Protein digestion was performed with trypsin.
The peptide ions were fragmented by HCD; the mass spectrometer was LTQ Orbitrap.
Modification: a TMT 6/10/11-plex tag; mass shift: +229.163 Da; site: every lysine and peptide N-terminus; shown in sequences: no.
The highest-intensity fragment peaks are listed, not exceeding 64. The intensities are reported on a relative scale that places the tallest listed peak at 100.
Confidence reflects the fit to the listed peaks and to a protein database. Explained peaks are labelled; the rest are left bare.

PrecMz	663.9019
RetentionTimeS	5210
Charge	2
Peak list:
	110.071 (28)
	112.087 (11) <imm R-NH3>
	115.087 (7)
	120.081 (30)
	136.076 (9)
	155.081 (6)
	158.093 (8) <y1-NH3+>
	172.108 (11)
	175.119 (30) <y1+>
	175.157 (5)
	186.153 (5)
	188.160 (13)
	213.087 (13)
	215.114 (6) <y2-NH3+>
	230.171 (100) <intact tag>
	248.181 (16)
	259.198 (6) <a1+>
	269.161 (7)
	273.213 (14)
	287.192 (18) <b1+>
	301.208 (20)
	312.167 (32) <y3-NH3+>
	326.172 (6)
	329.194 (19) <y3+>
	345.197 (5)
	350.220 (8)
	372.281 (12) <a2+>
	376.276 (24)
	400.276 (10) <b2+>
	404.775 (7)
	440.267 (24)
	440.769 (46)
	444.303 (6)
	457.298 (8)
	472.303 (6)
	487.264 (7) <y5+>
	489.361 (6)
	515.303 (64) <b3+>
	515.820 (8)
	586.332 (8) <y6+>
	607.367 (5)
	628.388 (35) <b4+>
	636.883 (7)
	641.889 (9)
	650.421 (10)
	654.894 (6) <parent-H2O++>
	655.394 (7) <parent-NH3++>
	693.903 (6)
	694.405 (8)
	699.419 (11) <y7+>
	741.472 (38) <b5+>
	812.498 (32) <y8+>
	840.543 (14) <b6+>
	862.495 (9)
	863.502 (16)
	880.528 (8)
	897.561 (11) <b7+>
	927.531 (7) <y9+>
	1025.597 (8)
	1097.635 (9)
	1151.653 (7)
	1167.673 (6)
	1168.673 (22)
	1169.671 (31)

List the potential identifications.
GIDILVGTPGR
Match confidence: 0.99
Not ruled out: nothing close

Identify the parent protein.
ATP-dependent RNA helicase DDX50 (DDX50, Q9BQ39), residues 259 to 269 (other genes whose proteins hold it: 1).

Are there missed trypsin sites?
No, none.

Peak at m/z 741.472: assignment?
For m/z 741.472, the assignment is b5+: the first 5 residues (GIDIL), charge 1+.

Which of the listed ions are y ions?
y1, y3, y5, y6, y7, y8 and y9.